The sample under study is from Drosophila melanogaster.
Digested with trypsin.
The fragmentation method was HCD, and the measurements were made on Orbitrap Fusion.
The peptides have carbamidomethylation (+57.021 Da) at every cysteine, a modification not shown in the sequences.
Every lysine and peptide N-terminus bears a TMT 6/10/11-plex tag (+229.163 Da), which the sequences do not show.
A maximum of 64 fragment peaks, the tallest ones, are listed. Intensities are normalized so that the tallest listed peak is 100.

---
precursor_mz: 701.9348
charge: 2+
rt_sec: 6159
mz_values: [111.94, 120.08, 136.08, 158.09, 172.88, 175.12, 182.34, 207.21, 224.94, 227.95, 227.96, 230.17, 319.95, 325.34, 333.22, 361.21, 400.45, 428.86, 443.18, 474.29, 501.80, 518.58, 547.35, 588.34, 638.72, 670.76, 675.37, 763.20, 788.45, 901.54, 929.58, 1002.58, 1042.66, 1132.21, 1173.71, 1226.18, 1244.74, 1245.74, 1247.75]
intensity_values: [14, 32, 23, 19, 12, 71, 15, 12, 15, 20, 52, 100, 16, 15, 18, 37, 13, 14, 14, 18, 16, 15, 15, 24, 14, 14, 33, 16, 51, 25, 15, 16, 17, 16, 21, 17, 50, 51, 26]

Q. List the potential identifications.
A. MINSLITLLR
Chance of being right: 0.99

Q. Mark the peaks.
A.
175.12,y1
929.58,y8
1042.66,y9
361.21,b1
474.29,b2
588.34,b3
675.37,b4
788.45,b5
901.54,b6
1002.58,b7
158.09,y1-NH3
333.22,a1
230.17,intact tag

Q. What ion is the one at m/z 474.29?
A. It is b2 at m/z 474.29: the first 2 residues (MI), charge 1+.

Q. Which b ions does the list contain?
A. b1, b2, b3, b4, b5, b6 and b7.

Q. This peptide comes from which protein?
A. Myb-binding protein 1A (Mybbp1A, Q9W5E4), residues 92 to 101; it is shared, with other genes numbering 1.